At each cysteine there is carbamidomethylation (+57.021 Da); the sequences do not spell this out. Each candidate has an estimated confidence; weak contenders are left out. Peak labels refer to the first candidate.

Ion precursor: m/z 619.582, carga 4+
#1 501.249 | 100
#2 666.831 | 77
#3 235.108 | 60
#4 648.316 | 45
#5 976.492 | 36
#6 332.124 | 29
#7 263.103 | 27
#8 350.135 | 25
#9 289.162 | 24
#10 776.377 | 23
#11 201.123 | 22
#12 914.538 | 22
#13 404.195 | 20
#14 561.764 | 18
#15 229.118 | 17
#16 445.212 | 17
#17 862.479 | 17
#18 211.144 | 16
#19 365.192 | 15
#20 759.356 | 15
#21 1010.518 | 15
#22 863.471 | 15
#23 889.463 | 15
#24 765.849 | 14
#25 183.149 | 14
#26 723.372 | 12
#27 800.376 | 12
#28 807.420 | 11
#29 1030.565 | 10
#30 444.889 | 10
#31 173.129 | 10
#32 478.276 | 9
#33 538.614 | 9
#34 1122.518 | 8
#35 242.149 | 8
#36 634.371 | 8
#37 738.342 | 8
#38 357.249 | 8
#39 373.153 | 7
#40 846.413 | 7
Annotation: 289.162: y(2) +NR; 404.195: y(3) +D; 846.413: y(7); 1122.518: y(9) +FE; 561.764: y(9)++; 666.831: y(11)++ +PL; 444.889: y(11)+++; 723.372: y(12)++ +L; 807.420: y(14)++ +PA; 538.614: y(14)+++; 365.192: b(3) +LNH; 478.276: b(4) +I; 634.371: b(6) +VG; 862.479: b(8) +LD; 1030.565: b(10) +PA
Peptide candidates:
- LNHIVGLDPALPLFEQADKDNR, probability 0.90
Modifications: none
Intensity explained: 31%
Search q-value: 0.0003
Protein's organism: Psylliodes chrysocephalus
Neutral mass: 2474.299 Da
Order taken from the database: L1-H3, V5-G6, L7-D8, P9-A10, P12-L13, F14-E15, Q16-K19, N21-R22
Likely also present: DFSLQFPPCK (2+, m/z 619.80): 263.103: b(2); 350.135: b(3); 501.249: y(4); 648.316: y(5); 738.342: b(6); 776.377: y(6); 889.463: y(7); 976.492: y(8)

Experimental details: Source species: Psylliodes chrysocephalus. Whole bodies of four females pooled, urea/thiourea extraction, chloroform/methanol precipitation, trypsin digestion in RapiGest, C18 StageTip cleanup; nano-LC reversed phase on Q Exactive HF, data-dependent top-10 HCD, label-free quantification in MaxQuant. Conditions of this sample: material: whole body, adult females (pool of 4). Peptides were generated by digestion with trypsin. Fragmentation was done with HCD.